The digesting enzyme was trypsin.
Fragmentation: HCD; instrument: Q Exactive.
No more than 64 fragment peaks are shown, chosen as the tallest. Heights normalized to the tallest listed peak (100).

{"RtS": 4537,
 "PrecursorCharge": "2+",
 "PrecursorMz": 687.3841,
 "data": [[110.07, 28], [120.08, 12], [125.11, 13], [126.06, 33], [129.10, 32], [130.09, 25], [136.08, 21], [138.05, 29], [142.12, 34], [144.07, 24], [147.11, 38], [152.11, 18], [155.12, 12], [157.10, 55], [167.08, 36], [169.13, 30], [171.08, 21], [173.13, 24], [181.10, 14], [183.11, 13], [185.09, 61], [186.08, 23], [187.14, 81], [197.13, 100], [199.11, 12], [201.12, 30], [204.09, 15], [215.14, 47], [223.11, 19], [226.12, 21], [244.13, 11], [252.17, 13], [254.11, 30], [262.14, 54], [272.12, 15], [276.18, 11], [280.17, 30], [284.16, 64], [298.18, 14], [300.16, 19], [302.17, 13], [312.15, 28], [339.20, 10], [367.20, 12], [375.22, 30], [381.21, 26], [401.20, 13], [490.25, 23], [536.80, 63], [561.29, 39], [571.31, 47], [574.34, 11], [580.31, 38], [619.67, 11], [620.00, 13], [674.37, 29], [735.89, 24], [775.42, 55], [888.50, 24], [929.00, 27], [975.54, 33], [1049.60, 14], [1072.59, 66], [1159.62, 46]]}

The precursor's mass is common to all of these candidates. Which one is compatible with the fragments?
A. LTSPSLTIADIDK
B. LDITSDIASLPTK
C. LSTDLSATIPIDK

A. A count of matched b and y ions gives 15 for A, 1 for B and 7 for C.

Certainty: 90%
Assignments:
m/z 129.10: y1-H2O
m/z 130.09: y1-NH3
m/z 147.11: y1
m/z 157.10: internal SP-CO
m/z 167.08: internal SP-H2O
m/z 173.13: internal SL-CO
m/z 183.11: internal SL-H2O
m/z 185.09: internal SP
m/z 187.14: a2
m/z 197.13: b2-H2O
m/z 201.12: internal SL
m/z 215.14: b2
m/z 244.13: y2-H2O
m/z 254.11: internal SPS-H2O
m/z 262.14: y2
m/z 272.12: internal SPS
m/z 280.17: internal PSL-H2O
m/z 284.16: b3-H2O
m/z 298.18: internal PSL
m/z 300.16: internal IAD
m/z 302.17: b3
m/z 375.22: y3
m/z 381.21: b4-H2O
m/z 401.20: internal TIAD
m/z 490.25: y4
m/z 536.80: y10++
m/z 561.29: y5
m/z 571.31: y11-H2O++
m/z 580.31: y11++
m/z 674.37: y6
m/z 775.42: y7
m/z 888.50: y8
m/z 975.54: y9
m/z 1072.59: y10
m/z 1159.62: y11